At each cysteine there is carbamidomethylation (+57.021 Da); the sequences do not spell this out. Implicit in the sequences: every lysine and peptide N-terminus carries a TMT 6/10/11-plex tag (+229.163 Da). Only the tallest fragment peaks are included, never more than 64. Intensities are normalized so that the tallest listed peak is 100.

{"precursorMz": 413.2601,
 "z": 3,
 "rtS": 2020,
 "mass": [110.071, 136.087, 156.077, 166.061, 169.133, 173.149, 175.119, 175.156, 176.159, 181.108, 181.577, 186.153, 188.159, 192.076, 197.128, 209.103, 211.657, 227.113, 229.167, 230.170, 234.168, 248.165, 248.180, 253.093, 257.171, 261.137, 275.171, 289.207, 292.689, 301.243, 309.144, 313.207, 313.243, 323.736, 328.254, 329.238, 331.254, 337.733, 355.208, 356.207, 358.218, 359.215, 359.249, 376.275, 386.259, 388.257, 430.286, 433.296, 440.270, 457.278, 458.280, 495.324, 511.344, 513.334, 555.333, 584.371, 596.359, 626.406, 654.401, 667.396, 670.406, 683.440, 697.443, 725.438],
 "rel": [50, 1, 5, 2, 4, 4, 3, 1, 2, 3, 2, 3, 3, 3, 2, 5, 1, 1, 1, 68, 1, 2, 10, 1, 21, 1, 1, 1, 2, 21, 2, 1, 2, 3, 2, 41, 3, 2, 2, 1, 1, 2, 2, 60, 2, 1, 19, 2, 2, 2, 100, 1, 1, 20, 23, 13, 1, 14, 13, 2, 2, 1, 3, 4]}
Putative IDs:
#1 VEPVAHK, probability 0.99
Modified residues: only the fixed ones
Chemical formula: C51[13C]8H98N12[15N]2O14
Mass error: -0.9 ppm
Explained intensity: 85%
Bonds covered: 6 of 6
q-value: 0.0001
Organism: Mus musculus
Order not fixed by the main ion series: none
Matched peaks:
mz,ion
110.07,Imm-H
169.13,int. PV-CO
181.11,int. AH-CO
197.13,int. PV
209.10,int. AH
230.17,whole tag
257.17,y(2)++
292.69,y(3)++
301.24,a(1)+
329.24,b(1)+
359.25,y(1)-NH3+
376.28,y(1)+
430.29,a(2)+
440.27,b(2)-H2O+
458.28,b(2)+
495.32,y(2)-H2O+
513.33,y(2)+
555.33,b(3)+
584.37,y(3)+
626.41,a(4)+
654.40,b(4)+
683.44,y(4)+
697.44,a(5)+
725.44,b(5)+

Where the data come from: The origin of the sample is Mus musculus. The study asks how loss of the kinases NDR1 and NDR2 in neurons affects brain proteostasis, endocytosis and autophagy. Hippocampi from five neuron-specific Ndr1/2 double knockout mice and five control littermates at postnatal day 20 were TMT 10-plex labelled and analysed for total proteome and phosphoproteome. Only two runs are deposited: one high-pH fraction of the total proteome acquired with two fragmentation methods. Proteins were digested with trypsin. Mass spectrometer Orbitrap Eclipse, fragmentation HCD.